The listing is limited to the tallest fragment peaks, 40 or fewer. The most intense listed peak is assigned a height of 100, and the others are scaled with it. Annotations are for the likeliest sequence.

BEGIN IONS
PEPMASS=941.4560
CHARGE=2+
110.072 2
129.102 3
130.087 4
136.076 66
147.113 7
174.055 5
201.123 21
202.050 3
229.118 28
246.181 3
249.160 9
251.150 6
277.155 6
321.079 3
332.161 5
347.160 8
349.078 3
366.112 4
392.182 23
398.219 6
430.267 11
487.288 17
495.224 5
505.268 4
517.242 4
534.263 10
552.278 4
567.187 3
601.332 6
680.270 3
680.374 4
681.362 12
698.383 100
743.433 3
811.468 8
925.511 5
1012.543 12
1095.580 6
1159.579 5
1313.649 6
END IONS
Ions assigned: 147.113 y1, 246.181 y2, 430.267 y4, 487.288 y5, 601.332 y6, 698.383 y7, 811.468 y8, 925.511 y9, 1012.543 y10, 1159.579 y11, 229.118 b2, 392.182 b3, 505.268 b4, 129.102 y1-H2O, 130.087 y1-NH3, 680.374 y7-H2O, 681.362 y7-NH3, 1095.580 y11-CH4SO, 1313.649 y12-CH4SO, 201.123 a2, 249.160 internal LY-CO, 277.155 internal LY, 332.161 internal LW(+31.99), 366.112 internal W(+31.99)M(+15.99), 495.224 internal YLW(+31.99), 552.278 internal PNGPSV, 567.187 internal W(+31.99)M(+15.99)SN, 136.076 imm. Y
Best match: DLYLW(+31.99)M(+15.99)SNIPNGPSVK
Estimated probability: 0.90
Alternative assignments: -
Modified residues: dioxidation on W5 and oxidation on M6; Molecular formula: C84H128N20O27S; Theoretical neutral mass: 1880.8979 Da; Error: -0.2 ppm; Measured neutral mass: 1880.897 Da

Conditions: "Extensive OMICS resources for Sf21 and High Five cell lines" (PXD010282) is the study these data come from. Species in the dataset: Spodoptera frugiperda and Trichoplusia ni. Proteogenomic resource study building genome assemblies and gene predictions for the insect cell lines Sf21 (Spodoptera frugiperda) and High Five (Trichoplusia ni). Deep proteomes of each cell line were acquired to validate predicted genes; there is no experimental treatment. Sample conditions: strain: Sf21; material: cells; extract: tryptic peptides, high pH reversed-phase prefractionated; method: MaxQuant Andromeda peak list, HCD FTMS. Digested with trypsin. Peaks come from MaxQuant's processed lists, in which most multiply charged fragments are given as 1+.